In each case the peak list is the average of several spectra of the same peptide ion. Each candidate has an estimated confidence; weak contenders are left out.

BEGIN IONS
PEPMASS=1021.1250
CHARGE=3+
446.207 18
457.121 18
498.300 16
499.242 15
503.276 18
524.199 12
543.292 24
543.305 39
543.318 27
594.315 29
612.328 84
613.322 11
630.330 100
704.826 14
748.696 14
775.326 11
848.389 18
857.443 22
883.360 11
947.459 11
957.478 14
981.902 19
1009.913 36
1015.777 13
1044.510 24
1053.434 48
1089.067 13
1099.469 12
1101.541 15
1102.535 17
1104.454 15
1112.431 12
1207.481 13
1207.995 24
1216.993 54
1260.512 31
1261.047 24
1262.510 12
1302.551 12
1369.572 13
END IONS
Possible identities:
  LSQITSPETSGPGQEDNDEEVDETGVEAK (prob. 0.90)
Modifications: none | Explained intensity: 43% | Bond coverage: 9 of 28
What each peak is: y5 (503.276) | y8 (848.389) | y9 (947.459) | y14++ (775.326) | b5 (543.318) | b6 (630.330) | b9 (957.478) | b10 (1044.510) | b11 (1101.541) | y12-H2O (1302.551) | y23-H2O++ (1207.481) | y23-NH3++ (1207.995) | b6-H2O (612.328) | b6-NH3 (613.322) | b11 M+1 (1102.535)

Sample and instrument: The sample is from Zea mays. Fragmentation technique: CID.